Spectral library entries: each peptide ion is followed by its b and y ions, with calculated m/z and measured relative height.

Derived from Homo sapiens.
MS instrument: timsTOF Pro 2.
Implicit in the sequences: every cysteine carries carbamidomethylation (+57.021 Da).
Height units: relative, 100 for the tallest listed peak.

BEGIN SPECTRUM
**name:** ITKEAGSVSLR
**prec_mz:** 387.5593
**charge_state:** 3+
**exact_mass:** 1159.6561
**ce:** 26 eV
m/z                  RelativeIntensity    label
375.235              38                   y3
473.769              54                   y9(2+)
474.303              44                   y4
561.336              46                   y5
618.357              33                   y6
687.367              37                   b7
689.394              42                   y7
818.437              100                  y8
END SPECTRUM

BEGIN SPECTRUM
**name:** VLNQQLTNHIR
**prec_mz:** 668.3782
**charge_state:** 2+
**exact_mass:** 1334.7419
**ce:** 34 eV
m/z                  RelativeIntensity    label
288.203              52                   y2
327.203              13                   b3
425.262              28                   y3
455.261              40                   b4
539.305              44                   y4
583.320              48                   b5
640.353              98                   y5
696.404              15                   b6
753.437              100                  y6
797.452              21                   b7
881.495              94                   y7
911.495              7                    b8
1009.554             51                   y8
1048.553             29                   b9
1123.597             7                    y9
1161.637             12                   b10
1236.681             6                    y10
END SPECTRUM

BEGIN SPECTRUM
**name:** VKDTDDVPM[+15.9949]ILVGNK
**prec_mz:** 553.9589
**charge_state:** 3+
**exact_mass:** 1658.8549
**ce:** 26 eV
m/z                  RelativeIntensity    label
261.156              25                   y2
318.177              30                   y3
337.653              42                   b6(2+)
343.198              35                   b3
387.187              54                   b7(2+)
417.246              46                   y4
435.714              45                   b8(2+)
444.245              61                   b4
444.255              100                  y8(2+)
509.232              35                   b9(2+)
530.330              24                   y5
559.272              17                   b5
565.774              23                   b10(2+)
608.816              36                   y11(2+)
622.316              27                   b11(2+)
643.414              40                   y6
659.340              15                   y12(2+)
671.850              26                   b12(2+)
674.299              64                   b6
773.368              64                   b7
790.449              23                   y7
887.502              33                   y8
986.570              25                   y9
1017.456             14                   b9
1130.540             30                   b10
1216.624             15                   y11
1243.624             14                   b11
END SPECTRUM

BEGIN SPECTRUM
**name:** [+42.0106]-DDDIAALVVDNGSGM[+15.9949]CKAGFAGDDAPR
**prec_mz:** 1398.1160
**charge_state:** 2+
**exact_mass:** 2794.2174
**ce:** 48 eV
m/z                  RelativeIntensity    label
272.172              79                   y2
343.209              34                   y3
388.099              100                  b3
501.183              89                   b4
643.257              90                   b6
701.321              77                   y7
756.341              52                   b7
905.411              44                   y9
954.478              98                   b9
1411.609             16                   y13
END SPECTRUM

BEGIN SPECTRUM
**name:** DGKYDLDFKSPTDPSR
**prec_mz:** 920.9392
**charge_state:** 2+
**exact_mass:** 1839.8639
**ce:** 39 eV
m/z                  RelativeIntensity    label
359.204              38                   y3
579.241              38                   b5
672.331              31                   y6
759.363              19                   y7
807.352              70                   b7
887.458              86                   y8
1082.515             72                   b9
1149.553             55                   y10
1169.547             100                  b10
END SPECTRUM

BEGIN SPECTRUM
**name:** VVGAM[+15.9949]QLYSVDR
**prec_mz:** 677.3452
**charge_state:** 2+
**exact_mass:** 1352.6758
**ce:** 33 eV
m/z                  RelativeIntensity    label
256.166              38                   b3
290.146              47                   y2
327.203              50                   b4
474.238              34                   b5
476.246              41                   y4
602.297              29                   b6
639.310              100                  y5
715.381              68                   b7
752.394              14                   y6
878.444              45                   b8
880.452              26                   y7
965.476              6                    b9
1027.488             20                   y8
1064.545             36                   b10
1098.525             13                   y9
1155.546             31                   y10
1254.615             33                   y11
END SPECTRUM